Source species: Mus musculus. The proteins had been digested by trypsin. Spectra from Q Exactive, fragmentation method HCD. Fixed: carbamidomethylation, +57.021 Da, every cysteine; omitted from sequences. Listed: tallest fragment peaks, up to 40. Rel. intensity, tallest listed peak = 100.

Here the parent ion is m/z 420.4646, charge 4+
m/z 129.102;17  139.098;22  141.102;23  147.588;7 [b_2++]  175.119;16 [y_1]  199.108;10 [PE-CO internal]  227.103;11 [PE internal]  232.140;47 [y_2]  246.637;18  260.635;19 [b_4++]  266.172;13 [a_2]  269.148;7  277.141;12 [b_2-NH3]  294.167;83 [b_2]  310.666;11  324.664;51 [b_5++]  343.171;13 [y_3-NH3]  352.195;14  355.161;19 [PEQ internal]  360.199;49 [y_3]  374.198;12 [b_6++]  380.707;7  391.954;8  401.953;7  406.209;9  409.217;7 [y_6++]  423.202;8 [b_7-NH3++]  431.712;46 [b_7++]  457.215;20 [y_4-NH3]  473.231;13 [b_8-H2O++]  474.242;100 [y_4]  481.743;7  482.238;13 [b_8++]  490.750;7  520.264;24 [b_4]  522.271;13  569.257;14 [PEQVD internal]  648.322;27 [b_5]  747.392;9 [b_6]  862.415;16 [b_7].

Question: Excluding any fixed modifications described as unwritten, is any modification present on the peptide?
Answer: Reportable modification: yes; a diglycine remnant of ubiquitin on K9.

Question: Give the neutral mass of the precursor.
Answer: The value is 1677.829 Da, the product of (m/z − 1.00728) and 4.

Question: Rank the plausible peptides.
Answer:
#1 RHPEQVDTK[GG]NQGR (prob. 99%)